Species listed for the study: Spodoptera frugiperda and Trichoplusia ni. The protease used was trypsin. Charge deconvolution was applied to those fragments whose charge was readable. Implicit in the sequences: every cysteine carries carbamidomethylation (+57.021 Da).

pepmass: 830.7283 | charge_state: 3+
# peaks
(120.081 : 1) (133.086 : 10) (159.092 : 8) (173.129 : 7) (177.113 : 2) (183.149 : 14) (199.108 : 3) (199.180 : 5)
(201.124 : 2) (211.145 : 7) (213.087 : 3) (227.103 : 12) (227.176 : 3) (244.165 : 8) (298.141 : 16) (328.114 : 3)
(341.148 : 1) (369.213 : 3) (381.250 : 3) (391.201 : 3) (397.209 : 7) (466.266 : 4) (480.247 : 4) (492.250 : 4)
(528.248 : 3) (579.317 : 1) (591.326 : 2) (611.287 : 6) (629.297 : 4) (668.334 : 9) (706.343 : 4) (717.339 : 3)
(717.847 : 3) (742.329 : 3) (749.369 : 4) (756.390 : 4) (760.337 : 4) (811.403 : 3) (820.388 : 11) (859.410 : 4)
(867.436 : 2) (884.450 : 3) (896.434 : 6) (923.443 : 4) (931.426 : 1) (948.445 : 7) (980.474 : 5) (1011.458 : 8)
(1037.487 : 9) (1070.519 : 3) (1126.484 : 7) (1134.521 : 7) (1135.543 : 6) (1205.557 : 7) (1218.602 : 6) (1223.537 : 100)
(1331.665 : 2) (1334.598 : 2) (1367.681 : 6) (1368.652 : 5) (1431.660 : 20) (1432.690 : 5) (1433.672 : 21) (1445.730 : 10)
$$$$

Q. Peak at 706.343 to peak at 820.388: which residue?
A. The gap comes to 114.045. The residue that fits is asparagine (N), residue mass 114.043.

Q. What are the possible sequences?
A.
1. SLPEAVMTMVPEAWQNDVTM[+15.9949]PK [98%]

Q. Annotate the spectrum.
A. y12 (1431.660) | int(PEA) (298.141) | y7 (820.388) | y2 (244.165) | imm W (159.092) | y10 (1205.557) | y8 (948.445) | a2 (173.129) | int(PEAV) (397.209) | y9 (1134.521) | int(PEAVMT) (629.297) | y4 (492.250) | y7-64 (756.390) | b5-18 (480.247) | y6 (706.343) | b8-18 (811.403) | int(PEAVM) (528.248) | y3 (391.201) | y8-64 (884.450) | y9-64 (1070.519) | b2 (201.124) | y5 (591.326) | y11 (1334.598) | b6-18 (579.317) | y8-17 (931.426)